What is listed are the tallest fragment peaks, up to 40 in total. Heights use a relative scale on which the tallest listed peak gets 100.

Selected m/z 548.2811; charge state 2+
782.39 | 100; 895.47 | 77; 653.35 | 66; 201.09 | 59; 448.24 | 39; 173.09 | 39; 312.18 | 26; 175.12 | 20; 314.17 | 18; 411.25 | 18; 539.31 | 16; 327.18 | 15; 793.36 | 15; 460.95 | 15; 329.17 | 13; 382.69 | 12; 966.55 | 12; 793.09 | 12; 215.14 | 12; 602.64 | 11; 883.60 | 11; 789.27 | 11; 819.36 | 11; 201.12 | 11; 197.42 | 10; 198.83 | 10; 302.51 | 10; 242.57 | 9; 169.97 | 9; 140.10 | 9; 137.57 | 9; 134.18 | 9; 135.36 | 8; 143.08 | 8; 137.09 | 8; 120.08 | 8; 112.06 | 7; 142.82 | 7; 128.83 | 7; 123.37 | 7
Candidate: AELENQVHR, probability 0.99
Molecular formula: C45H74N16O16 | Theoretical neutral mass: 1094.5469 Da | Precursor error: +0.7 ppm | Share of listed intensity explained: 65% | Backbone bonds with an ion: 7 of 8 | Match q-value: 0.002 | Measured neutral mass: 1094.548 Da | Specificity: one end was not made by the enzyme
Peak assignments: a2 at 173.09; y1 at 175.12; b2 at 201.09; y2 at 312.18; b3 at 314.17; y5(2+) at 327.18; y6-H2O(2+) at 382.69; y3 at 411.25; y7(2+) at 448.24; y4 at 539.31; y5 at 653.35; y6 at 782.39; y7 at 895.47

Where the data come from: Derived from Streptococcus pneumoniae. Conditions of this sample: strain: CCUG 17113; material: intact cells (surface-shaved peptides); medium: Columbia agar with 5% horse blood; time: 18 h (stationary phase); extract: trypsin surface shaving; method: Orbitrap Fusion Lumos, DDA. Digested with trypsin.